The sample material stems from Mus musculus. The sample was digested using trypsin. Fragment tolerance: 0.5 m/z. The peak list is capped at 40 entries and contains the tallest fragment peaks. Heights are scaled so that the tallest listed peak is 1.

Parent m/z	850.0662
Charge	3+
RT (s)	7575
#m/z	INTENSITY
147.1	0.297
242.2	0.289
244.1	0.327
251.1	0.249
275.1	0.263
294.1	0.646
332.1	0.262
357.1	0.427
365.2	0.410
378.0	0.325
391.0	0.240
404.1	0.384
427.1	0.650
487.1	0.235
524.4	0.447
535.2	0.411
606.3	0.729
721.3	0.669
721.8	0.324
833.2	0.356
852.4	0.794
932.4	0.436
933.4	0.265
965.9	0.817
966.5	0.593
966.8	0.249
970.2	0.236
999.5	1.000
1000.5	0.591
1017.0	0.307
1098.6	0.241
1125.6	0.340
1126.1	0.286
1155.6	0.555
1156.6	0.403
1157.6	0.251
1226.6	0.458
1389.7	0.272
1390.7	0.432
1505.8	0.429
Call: ADIGC[Carbamidomethyl]TPGSGKN[Deamidated]YAGVFMDAGLAFK
How sure: fair, 65%
Close rivals: anything else (speculative, 35%)
Neutral mass: 2547.177 Da
Matched peaks:
147.1  y1
294.1  y2
357.1  b4
365.2  y3
535.2  y5
606.3  y6
721.3  y7
852.4  y8
965.9  y19^2
999.5  y9
1000.5  y9+i
1098.6  y10
1155.6  y11
1156.6  y11+i
1226.6  y12
1389.7  y13